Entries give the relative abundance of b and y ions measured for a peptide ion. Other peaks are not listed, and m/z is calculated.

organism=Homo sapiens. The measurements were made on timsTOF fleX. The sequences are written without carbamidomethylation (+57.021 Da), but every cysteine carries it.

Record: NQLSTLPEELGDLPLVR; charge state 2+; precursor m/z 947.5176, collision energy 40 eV
243.109 ... 643 (b2)
356.193 ... 384 (b3)
387.271 ... 768 (y3)
443.225 ... 527 (b4)
484.324 ... 607 (y4)
544.273 ... 669 (b5)
597.408 ... 348 (y5)
657.357 ... 1000 (b6)
769.457 ... 491 (y7)
882.541 ... 98 (y8)
883.452 ... 232 (b8)
1011.583 ... 330 (y9)
1012.495 ... 286 (b9)
1125.579 ... 438 (b10)
1140.626 ... 339 (y10)
1237.679 ... 509 (y11)
1350.763 ... 357 (y12)
1410.711 ... 473 (b13)
1451.810 ... 277 (y13)
1538.842 ... 420 (y14)

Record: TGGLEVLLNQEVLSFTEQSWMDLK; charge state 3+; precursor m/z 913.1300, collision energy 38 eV
260.197 ... 613 (y2)
329.182 ... 413 (b4)
375.224 ... 567 (y3)
390.191 ... 653 (y6++)
506.264 ... 606 (y4)
557.293 ... 626 (b6)
569.266 ... 453 (y9++)
670.377 ... 207 (b7)
692.344 ... 700 (y5)
742.858 ... 1000 (y12++)
779.376 ... 493 (y6)
783.461 ... 513 (b8)
897.504 ... 393 (b9)
907.434 ... 280 (y7)
1034.506 ... 593 (y17++)
1036.477 ... 227 (y8)
1137.525 ... 287 (y9)
1253.674 ... 460 (b12)
1284.593 ... 327 (y10)
1371.625 ... 267 (y11)

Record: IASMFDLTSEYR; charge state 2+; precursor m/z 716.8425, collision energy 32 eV
272.160 ... 293 (b3)
338.182 ... 328 (y2)
403.201 ... 550 (b4)
467.225 ... 177 (y3)
550.269 ... 328 (b5)
554.257 ... 374 (y4)
655.305 ... 480 (y5)
665.296 ... 252 (b6)
768.389 ... 510 (y6)
778.380 ... 157 (b7)
879.428 ... 323 (b8)
883.416 ... 247 (y7)
1030.484 ... 1000 (y8)
1161.525 ... 268 (y9)
1248.557 ... 247 (y10)
1319.594 ... 328 (y11)

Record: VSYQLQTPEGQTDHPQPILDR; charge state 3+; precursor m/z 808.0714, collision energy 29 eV
478.230 ... 389 (b4)
591.314 ... 863 (b5)
688.849 ... 989 (y12++)
719.372 ... 621 (b6)
801.897 ... 916 (y14++)
820.420 ... 1000 (b7)
838.478 ... 400 (y7)
852.421 ... 979 (y15++)
917.473 ... 631 (b8)
972.992 ... 842 (y17++)

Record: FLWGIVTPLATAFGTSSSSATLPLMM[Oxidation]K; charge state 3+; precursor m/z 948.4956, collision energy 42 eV
261.160 ... 831 (b2)
294.148 ... 754 (y2)
447.239 ... 398 (b3)
504.261 ... 85 (b4)
504.267 ... 491 (y9++)
617.345 ... 254 (b5)
635.326 ... 636 (y5)
685.339 ... 85 (y13++)
716.413 ... 1000 (b6)
748.410 ... 585 (y6)
787.384 ... 93 (y15++)
817.461 ... 517 (b7)
849.457 ... 381 (y7)
920.494 ... 254 (y8)
1007.526 ... 517 (y9)
1027.598 ... 322 (b9)
1064.537 ... 729 (y21++)
1094.558 ... 313 (y10)
1098.635 ... 449 (b10)
1114.071 ... 619 (y22++)
1181.590 ... 85 (y11)
1199.124 ... 339 (y24++)
1268.622 ... 458 (y12)
1270.719 ... 246 (b12)
1369.670 ... 246 (y13)
1426.692 ... 220 (y14)

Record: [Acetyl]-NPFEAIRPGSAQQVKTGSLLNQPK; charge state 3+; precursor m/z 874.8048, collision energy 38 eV
356.721 ... 41 (y6++)
484.253 ... 259 (b8++)
543.319 ... 268 (y10++)
556.280 ... 547 (b10++)
591.799 ... 564 (b11++)
592.854 ... 502 (y11++)
599.351 ... 222 (y5)
655.828 ... 535 (b12++)
656.883 ... 284 (y12++)
719.857 ... 383 (b13++)
720.912 ... 687 (y13++)
756.431 ... 432 (y14++)
769.392 ... 366 (b14++)
828.457 ... 304 (y16++)
856.489 ... 111 (y8)
870.447 ... 189 (b7)
912.474 ... 263 (b17++)
1085.631 ... 1000 (y10)
1111.553 ... 519 (b10)
1111.616 ... 189 (y21++)
1182.590 ... 193 (b11)
1184.700 ... 465 (y11)
1310.649 ... 144 (b12)
1312.758 ... 350 (y12)
1438.707 ... 325 (b13)
1440.817 ... 177 (y13)
1511.854 ... 74 (y14)
1537.776 ... 226 (b14)

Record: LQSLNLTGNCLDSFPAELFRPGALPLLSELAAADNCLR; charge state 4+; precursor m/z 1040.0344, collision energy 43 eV
562.277 ... 635 (y4)
669.393 ... 449 (b6)
677.304 ... 683 (y5)
748.341 ... 479 (y6)
770.441 ... 425 (b7)
771.901 ... 449 (y14++)
819.378 ... 329 (y7)
827.462 ... 270 (b8)
890.415 ... 1000 (y8)
940.999 ... 359 (y18++)
941.505 ... 365 (b9)
1003.499 ... 66 (y9)
1132.542 ... 365 (y10)
1139.070 ... 431 (b20++)
1214.620 ... 270 (b11)
1219.574 ... 66 (y11)
1297.692 ... 210 (y24++)
1308.168 ... 467 (b24++)
1332.658 ... 132 (y12)
1356.694 ... 461 (b25++)
1413.236 ... 347 (b26++)
1414.742 ... 413 (y26++)
1469.778 ... 341 (b27++)
1563.747 ... 275 (b14)
1577.816 ... 461 (b29++)

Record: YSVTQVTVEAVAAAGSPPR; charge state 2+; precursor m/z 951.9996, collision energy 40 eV
369.224 ... 230 (y3)
451.219 ... 600 (b4)
456.257 ... 515 (y4)
513.278 ... 170 (y5)
579.277 ... 473 (b5)
584.315 ... 303 (y6)
655.352 ... 1000 (y7)
678.346 ... 673 (b6)
726.389 ... 655 (y8)
779.393 ... 746 (b7)
825.458 ... 285 (y9)
896.495 ... 358 (y10)
1007.504 ... 315 (b9)
1025.537 ... 358 (y11)
1078.542 ... 370 (b10)
1124.606 ... 158 (y12)
1177.610 ... 364 (b11)
1225.654 ... 164 (y13)
1248.647 ... 509 (b12)
1319.684 ... 176 (b13)

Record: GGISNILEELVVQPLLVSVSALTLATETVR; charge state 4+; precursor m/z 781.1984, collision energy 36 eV
228.134 ... 538 (b3)
315.166 ... 374 (b4)
375.235 ... 585 (y3)
395.227 ... 156 (y7++)
429.209 ... 694 (b5)
504.278 ... 721 (y4)
542.293 ... 292 (b6)
581.327 ... 564 (y11++)
605.325 ... 1000 (y5)
655.377 ... 197 (b7)
674.378 ... 184 (y13++)
676.362 ... 626 (y6)
723.912 ... 810 (y14++)
780.454 ... 721 (y15++)
784.420 ... 361 (b8)
789.446 ... 633 (y7)
885.522 ... 810 (y17++)
890.494 ... 517 (y8)
913.463 ... 708 (b9)
949.552 ... 585 (y18++)
1003.578 ... 619 (y9)
1026.547 ... 483 (b10)
1048.620 ... 551 (y20++)
1074.615 ... 633 (y10)
1125.615 ... 564 (b11)
1161.647 ... 320 (y11)
1352.742 ... 395 (b13)

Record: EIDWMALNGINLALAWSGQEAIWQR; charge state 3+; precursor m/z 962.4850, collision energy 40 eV
303.178 ... 392 (y2)
358.161 ... 300 (b3)
489.257 ... 942 (y3)
544.240 ... 442 (b4)
602.341 ... 475 (y4)
630.810 ... 1000 (y10++)
666.328 ... 967 (y11++)
673.378 ... 575 (y5)
675.281 ... 267 (b5)
722.870 ... 400 (y12++)
746.318 ... 392 (b6)
814.931 ... 742 (y14++)
859.402 ... 83 (b7)
930.479 ... 350 (y7)
973.445 ... 675 (b8)
987.501 ... 742 (y8)
1030.466 ... 483 (b9)
1074.533 ... 567 (y9)
1143.550 ... 233 (b10)
1257.593 ... 408 (b11)
1260.612 ... 200 (y10)
1331.649 ... 167 (y11)
1441.714 ... 292 (b13)